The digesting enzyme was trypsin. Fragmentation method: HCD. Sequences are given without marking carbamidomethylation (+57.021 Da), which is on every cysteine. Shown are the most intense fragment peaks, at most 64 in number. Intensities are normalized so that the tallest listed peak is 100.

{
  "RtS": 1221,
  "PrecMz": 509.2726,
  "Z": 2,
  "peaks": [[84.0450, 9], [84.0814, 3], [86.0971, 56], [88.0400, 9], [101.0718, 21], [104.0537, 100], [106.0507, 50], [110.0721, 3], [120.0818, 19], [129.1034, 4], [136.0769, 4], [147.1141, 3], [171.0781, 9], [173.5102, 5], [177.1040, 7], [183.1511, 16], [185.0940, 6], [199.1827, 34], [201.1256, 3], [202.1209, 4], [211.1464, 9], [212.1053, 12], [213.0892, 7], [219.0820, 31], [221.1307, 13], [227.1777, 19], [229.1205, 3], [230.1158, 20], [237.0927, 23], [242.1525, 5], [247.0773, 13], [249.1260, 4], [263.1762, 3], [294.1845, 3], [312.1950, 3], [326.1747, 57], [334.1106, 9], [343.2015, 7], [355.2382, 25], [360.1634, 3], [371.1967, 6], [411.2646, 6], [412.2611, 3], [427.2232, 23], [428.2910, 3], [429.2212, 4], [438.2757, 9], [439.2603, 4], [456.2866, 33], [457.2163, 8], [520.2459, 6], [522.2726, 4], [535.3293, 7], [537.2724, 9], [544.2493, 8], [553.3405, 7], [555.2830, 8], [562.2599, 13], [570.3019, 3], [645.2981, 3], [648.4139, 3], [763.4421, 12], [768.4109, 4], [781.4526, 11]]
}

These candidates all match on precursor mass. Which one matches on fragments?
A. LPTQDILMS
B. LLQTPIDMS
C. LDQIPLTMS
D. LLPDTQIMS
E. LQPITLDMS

B, that is, LLQTPIDMS.

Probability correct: 0.99
Fragment ions:
y1: 106.0507
y2: 237.0927
y5: 562.2599
b2: 227.1777
b3: 355.2382
b4: 456.2866
b5: 553.3405
b7: 781.4526
y1-H2O: 88.0400
y2-H2O: 219.0820
y3-H2O: 334.1106
y5-H2O: 544.2493
y6-H2O: 645.2981
b4-H2O: 438.2757
b4-NH3: 439.2603
b5-H2O: 535.3293
b6-H2O: 648.4139
b7-H2O: 763.4421
a2: 199.1827
a4: 428.2910
internal-PI-CO: 183.1511
internal-ID-CO: 201.1256
internal-QT-CO: 202.1209
internal-PI: 211.1464
internal-QT-H2O: 212.1053
internal-ID: 229.1205
internal-QT: 230.1158
internal-LQ: 242.1525
internal-DM: 247.0773
internal-TPI-H2O: 294.1845
internal-TPI: 312.1950
internal-PID: 326.1747
internal-LQT: 343.2015
internal-IDM: 360.1634
internal-TPID: 427.2232
internal-PIDM: 457.2163
immonium Q-NH3: 84.0450
immonium L/I: 86.0971
immonium Q: 101.0718
immonium M: 104.0537